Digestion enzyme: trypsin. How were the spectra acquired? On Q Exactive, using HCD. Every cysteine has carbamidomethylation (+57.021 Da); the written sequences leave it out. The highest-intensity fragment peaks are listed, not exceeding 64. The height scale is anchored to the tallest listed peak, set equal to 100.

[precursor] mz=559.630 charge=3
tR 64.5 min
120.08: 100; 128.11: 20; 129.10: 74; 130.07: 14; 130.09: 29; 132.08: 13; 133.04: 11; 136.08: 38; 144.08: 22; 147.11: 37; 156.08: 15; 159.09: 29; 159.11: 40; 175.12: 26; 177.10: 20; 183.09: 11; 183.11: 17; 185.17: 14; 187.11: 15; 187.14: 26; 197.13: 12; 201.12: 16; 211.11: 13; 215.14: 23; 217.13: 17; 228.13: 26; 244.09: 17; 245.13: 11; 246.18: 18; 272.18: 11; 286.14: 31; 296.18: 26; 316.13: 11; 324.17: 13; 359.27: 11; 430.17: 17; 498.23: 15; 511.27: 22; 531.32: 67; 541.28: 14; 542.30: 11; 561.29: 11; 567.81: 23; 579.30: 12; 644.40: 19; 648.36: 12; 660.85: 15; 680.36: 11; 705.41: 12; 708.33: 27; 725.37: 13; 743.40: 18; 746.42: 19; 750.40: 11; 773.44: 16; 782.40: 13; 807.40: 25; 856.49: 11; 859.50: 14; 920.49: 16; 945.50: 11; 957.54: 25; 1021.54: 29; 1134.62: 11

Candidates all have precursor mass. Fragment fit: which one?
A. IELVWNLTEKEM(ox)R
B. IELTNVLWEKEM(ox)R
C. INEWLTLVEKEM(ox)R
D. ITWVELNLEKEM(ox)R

INEWLTLVEKEM(ox)R (C).

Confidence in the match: confident
Fragment matches: 159.09 [imm(W)] | 175.12 [y1] | 211.11 [b2-NH3] | 228.13 [b2] | 430.17 [internal-NEW] | 511.27 [y8++] | 567.81 [y9++] | 579.30 [y4] | 660.85 [y10++] | 708.33 [y5] | 725.37 [y11++] | 743.40 [y6-CH4SO] | 750.40 [y12-CH4SO++] | 782.40 [y12++] | 807.40 [y6] | 856.49 [y7-CH4SO] | 920.49 [y7] | 957.54 [y8-CH4SO] | 1021.54 [y8] | 1134.62 [y9]